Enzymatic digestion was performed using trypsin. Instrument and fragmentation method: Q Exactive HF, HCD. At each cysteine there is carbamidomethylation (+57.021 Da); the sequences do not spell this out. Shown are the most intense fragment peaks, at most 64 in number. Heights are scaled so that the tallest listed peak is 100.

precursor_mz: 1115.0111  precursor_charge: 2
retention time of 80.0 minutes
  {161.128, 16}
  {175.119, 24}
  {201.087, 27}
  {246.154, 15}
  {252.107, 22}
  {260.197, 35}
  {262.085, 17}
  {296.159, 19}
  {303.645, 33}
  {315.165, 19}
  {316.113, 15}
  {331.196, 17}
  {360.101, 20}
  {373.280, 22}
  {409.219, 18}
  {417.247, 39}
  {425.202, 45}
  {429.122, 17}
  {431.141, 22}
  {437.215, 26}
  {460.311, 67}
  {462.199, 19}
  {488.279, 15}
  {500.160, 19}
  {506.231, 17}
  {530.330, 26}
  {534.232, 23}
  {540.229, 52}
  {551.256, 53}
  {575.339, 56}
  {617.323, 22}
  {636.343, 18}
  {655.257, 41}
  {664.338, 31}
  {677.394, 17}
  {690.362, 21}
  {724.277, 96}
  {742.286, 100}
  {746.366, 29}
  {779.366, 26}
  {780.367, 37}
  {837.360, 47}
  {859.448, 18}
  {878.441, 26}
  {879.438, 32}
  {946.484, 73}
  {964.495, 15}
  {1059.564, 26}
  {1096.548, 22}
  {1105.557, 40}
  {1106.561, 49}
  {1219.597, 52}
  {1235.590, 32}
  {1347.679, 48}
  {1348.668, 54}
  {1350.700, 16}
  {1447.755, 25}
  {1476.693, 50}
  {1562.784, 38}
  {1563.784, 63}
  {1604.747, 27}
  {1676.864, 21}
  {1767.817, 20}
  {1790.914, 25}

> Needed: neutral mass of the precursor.
(m/z − 1.00728) × 2 = 2228.008 Da.

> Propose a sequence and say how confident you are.
- LSNM(ox)YQEQCISLEEELAR, probability 99%

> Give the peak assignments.
175.119 = y1, 246.154 = y2, 315.165 = b3, 462.199 = b4, 488.279 = y4, 617.323 = y5, 746.366 = y6, 859.448 = y7, 946.484 = y8, 1059.564 = y9, 1219.597 = y10, 1476.693 = y12, 1604.747 = y13, 1767.817 = y14

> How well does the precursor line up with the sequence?
The calculated m/z comes out at 1115.0117, for an error of -0.6 ppm.